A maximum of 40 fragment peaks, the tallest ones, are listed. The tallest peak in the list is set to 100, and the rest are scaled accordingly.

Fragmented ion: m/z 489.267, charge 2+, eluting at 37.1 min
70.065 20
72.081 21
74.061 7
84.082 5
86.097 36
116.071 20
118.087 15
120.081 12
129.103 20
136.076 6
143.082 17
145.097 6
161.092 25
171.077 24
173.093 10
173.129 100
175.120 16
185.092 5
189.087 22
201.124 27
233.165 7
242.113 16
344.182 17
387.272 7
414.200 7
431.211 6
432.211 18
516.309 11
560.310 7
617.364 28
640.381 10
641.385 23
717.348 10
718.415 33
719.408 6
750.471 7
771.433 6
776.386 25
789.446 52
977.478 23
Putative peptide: STATTEVLR - very high
Modifications: none
Backbone bonds with an ion: 6 of 8
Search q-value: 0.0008
Organism: Homo sapiens
Measured neutral mass: 976.519 Da
Ions assigned:
  72.081 imm V
  74.061 imm T
  86.097 imm L/I
  145.097 TA-CO internal
  161.092 a2
  171.077 b2-H2O
  173.093 TA internal
  175.120 y1
  189.087 b2
  242.113 b3-H2O
  387.272 y3
  431.211 TTEV internal
  516.309 y4
  617.364 y5
  718.415 y6
  771.433 y7-H2O
  789.446 y7

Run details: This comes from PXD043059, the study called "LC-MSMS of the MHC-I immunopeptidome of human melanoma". The material is from Homo sapiens. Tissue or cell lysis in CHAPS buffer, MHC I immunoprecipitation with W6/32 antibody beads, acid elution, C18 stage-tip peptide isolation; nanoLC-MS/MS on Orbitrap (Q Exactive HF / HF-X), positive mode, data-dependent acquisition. Conditions of this sample: extract: MHC class I immunoprecipitated peptides. Note that the peptides were measured with no protease digestion.